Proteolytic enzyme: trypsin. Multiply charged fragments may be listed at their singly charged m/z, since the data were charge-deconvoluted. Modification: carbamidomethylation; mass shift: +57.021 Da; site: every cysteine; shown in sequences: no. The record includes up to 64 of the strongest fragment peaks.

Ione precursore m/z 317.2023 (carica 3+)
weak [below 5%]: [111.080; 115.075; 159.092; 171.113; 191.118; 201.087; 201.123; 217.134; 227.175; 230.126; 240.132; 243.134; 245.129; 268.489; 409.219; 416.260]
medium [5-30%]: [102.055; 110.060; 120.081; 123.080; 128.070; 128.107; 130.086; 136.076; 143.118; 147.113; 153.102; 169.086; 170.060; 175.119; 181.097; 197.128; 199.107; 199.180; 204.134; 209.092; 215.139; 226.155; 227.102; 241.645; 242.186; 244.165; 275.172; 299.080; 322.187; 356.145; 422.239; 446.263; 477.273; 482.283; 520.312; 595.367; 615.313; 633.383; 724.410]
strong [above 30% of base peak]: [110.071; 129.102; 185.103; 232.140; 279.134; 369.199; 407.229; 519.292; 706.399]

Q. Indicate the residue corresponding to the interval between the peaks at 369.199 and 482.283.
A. Gap 113.084: leucine or isoleucine (L/I), residue mass 113.084.

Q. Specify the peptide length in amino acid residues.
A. Peptide length = 8 residues.

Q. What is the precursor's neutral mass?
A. M = (m/z − 1.00728) × 3 = 948.585 Da.

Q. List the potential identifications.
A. IIQILGHR (highly likely, 95%)

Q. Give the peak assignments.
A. 369.199: y3+, 185.103: y3++, 110.071: immonium H, 706.399: y6-NH3+, 199.180: a2+, 595.367: y5+, 482.283: y4+, 175.119: y1+, 241.645: y4++, 227.175: b2+

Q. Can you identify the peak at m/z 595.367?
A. mz=595.367; ion=y5+; description=the last 5 residues (ILGHR), charge 1+

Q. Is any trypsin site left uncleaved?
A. No.

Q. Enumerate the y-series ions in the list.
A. y1, y3, y4 and y5.